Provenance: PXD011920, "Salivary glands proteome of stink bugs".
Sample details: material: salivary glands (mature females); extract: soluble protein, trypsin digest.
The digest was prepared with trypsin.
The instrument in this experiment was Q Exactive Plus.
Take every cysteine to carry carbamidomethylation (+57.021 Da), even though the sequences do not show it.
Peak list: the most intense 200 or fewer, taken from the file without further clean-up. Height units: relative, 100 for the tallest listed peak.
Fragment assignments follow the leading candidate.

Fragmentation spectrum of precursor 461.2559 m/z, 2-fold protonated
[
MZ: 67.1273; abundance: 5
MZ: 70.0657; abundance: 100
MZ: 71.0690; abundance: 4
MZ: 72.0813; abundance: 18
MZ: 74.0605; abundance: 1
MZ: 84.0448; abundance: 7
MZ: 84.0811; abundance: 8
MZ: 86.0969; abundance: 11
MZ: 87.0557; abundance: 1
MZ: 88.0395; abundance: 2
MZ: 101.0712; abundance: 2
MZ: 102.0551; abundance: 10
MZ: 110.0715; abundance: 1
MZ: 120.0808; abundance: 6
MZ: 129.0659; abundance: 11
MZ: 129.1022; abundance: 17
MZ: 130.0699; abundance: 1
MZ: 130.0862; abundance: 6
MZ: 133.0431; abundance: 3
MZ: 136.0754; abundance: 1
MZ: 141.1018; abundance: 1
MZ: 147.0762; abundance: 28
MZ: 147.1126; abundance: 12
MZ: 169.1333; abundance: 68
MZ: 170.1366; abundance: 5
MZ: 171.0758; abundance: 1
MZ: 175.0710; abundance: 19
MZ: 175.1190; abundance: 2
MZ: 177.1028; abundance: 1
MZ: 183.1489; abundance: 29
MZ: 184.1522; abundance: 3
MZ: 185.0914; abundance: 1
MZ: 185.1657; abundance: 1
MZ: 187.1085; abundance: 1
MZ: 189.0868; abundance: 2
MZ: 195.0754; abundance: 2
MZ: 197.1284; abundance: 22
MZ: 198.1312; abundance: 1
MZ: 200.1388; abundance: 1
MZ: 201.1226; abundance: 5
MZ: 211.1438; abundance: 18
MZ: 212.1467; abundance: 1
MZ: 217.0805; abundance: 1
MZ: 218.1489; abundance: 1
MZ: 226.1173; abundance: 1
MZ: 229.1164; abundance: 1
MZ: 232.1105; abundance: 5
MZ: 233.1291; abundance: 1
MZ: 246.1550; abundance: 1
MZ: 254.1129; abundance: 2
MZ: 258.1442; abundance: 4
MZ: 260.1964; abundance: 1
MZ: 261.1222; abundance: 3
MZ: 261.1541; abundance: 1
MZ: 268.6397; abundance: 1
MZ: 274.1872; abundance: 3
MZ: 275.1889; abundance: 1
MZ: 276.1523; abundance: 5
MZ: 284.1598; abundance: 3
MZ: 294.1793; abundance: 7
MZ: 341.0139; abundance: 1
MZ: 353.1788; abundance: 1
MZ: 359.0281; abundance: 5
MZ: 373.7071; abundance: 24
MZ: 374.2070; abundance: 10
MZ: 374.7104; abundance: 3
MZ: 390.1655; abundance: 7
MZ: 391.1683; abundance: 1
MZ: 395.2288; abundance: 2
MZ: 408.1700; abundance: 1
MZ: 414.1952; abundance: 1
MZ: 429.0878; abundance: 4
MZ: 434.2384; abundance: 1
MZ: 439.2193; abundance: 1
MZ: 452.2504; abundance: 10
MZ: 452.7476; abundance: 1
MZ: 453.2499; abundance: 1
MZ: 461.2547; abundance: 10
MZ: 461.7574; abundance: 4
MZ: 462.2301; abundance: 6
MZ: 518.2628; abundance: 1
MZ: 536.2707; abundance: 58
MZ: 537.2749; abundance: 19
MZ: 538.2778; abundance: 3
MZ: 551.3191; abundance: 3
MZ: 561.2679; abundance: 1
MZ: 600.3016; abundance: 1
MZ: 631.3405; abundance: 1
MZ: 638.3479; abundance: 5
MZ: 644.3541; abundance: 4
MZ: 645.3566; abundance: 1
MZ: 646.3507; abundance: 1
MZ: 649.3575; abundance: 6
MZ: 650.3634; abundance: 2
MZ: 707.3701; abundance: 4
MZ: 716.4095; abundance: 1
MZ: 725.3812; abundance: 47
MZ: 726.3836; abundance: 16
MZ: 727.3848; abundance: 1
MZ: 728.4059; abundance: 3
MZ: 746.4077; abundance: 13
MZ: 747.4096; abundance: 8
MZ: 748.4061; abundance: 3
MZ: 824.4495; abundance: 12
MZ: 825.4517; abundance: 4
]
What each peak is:
y1 +K	147.1126
y2 +F	294.1793
y3 +T	395.2288
y4 +G	452.2504
y5 +V	551.3191
y6 +S	638.3479
y7 +S	725.3812
y8 +V	824.4495
b2 +PV	197.1284
b3 +S	284.1598
y1-H2O	129.1022
y1-NH3	130.0862
y4-H2O	434.2384
y7-H2O	707.3701
b4-H2O	353.1788
a2	169.1333
p++	461.2547
SS-CO internal	147.0762
SS internal	175.0710
VS internal	187.1085
VGT internal	258.1442
Imm-P	70.0657
Imm-V	72.0813
Imm-T	74.0605
Imm-K-NH3	84.0811
Imm-F	120.0808
Imm-P 13C	71.0690
a2 13C	170.1366
b2 13C	198.1312
y4 13C	453.2499
p++ 13C	461.7574
y7 13C	726.3836
y7 13C2	727.3848
y8 13C	825.4517
First choice: PVSSVGTFK - secure, 99%
Molecular formula: C42H68N10O13
Calculated mass: 920.4967 Da
Error: +0.6 ppm
Matched intensity: 57%
Bonds covered: 8 of 8
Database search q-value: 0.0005
Measured neutral mass: 920.497 Da